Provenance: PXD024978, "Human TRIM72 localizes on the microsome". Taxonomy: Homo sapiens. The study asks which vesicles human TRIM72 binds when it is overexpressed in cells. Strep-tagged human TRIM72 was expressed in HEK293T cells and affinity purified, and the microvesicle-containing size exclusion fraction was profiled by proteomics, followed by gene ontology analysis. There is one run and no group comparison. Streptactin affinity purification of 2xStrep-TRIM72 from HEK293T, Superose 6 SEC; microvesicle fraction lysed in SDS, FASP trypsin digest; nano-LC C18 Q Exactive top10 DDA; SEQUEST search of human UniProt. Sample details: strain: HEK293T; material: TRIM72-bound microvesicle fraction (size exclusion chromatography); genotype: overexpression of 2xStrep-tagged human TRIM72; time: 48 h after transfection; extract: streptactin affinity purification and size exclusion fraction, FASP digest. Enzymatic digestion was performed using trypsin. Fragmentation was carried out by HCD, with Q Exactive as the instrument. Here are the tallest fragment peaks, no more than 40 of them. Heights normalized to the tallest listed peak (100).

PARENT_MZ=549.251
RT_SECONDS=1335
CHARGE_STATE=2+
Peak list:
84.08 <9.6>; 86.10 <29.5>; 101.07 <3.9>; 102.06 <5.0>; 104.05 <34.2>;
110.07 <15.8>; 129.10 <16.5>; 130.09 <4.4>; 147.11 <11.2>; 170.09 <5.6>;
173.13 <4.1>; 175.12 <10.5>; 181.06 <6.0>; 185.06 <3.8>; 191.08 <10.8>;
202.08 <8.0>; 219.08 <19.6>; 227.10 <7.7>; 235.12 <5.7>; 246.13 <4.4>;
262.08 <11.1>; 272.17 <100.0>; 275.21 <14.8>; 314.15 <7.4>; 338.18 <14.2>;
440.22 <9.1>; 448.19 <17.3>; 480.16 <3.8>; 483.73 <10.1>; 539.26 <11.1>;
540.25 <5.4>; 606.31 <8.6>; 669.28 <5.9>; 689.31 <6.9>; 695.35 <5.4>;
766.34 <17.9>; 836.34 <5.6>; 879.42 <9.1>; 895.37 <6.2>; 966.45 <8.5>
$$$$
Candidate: MSIC(+57.02)SEDKK 99%
Formula: C43H76N12O17S2
Matched intensity: 47%
From protein: Kinase D-interacting substrate of 220 kDa (KIDINS220, Q9ULH0)
Position in protein: 1643-1651
Species: Homo sapiens
Annotation: 84.08 [imm K-NH3], 86.10 [imm L/I], 102.06 [imm E], 104.05 [imm M], 129.10 [y1-H2O+], 130.09 [y1-NH3+], 147.11 [y1+], 191.08 [a2+], 219.08 [b2+], 275.21 [y2+], 314.15 [b3-H2O+], 440.22 [y7++], 483.73 [y8++], 540.25 [p-H2O++], 606.31 [y5+], 766.34 [y6+], 879.42 [y7+], 966.45 [y8+]